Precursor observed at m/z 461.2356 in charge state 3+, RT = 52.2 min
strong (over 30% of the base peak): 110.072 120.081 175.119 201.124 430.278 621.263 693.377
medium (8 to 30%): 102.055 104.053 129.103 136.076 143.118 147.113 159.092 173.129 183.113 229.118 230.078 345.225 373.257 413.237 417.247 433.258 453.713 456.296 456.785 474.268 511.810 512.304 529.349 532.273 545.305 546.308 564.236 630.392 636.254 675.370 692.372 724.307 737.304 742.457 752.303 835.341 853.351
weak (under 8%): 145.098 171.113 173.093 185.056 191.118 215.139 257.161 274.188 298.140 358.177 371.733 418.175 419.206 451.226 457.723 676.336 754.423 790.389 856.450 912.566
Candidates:
  RYEDGMTVGVVR - almost certain
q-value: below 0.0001 | Protein: Fibulin-1 (Fbln1, Q08879) | Position in protein: 652-663 | Protein's organism: Mus musculus | Residues the ladder does not order: R1-G5
Ion assignments: E immonium 102.055, M immonium 104.053, Y immonium 136.076, y1+ 175.119, y2-NH3+ 257.161, y2+ 274.188, y3+ 373.257, b7-H2O++ 418.175, y4+ 430.278, y5+ 529.349, b5+ 621.263, y6+ 630.392, a6+ 724.307, b6+ 752.303, b7-H2O+ 835.341, b7+ 853.351

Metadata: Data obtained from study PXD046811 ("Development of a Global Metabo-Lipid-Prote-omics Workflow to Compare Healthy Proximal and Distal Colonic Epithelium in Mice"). Origin (species): Mus musculus. Protease for the digest: trypsin. Recorded with HCD fragmentation (instrument: Q Exactive HF-X).